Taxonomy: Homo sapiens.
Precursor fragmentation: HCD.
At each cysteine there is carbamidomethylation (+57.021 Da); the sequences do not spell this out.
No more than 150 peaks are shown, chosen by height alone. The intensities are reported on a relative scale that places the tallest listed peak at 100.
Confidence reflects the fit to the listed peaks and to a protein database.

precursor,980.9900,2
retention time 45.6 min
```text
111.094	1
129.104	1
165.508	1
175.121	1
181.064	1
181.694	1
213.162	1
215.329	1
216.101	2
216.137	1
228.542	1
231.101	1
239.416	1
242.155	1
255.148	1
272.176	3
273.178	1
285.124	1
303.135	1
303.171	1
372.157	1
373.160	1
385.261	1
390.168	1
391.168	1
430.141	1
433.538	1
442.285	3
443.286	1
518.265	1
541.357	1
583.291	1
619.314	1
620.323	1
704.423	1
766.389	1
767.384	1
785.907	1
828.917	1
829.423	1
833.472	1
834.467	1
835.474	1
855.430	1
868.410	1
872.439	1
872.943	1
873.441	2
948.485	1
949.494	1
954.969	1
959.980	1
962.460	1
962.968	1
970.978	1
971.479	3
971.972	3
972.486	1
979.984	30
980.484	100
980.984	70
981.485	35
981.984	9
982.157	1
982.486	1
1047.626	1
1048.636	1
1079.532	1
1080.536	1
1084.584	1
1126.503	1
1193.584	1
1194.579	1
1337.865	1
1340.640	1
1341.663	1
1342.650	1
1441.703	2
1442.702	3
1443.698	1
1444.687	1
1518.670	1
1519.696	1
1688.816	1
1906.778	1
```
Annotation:
* 175.121 = y1
* 272.176 = y2
* 385.261 = y3
* 442.285 = y4
* 541.357 = y5
* 704.423 = y6
* 833.472 = y7
* 948.485 = y8
* 1079.532 = y9
* 1193.584 = y10
* 1340.640 = y11
* 1441.703 = y12
* 255.148 = y2-NH3
* 273.178 = y2 13C
* 443.286 = y4 13C
* 949.494 = y8 13C
* 1080.536 = y9 13C
* 1194.579 = y10 13C
* 1442.702 = y12 13C
* 1443.698 = y12 13C2
Plausible peptides:
1) KYVKTFNMDEYVGLPR via the M+1 peak, good
Mods: none; Chemical formula: C90H138N22O25S; Share of listed intensity explained: 7%; Backbone bonds with an ion: 12 of 15; Observed mass: 1959.965 Da (M+1 peak); Residues whose order the peaks leave open: K1-K4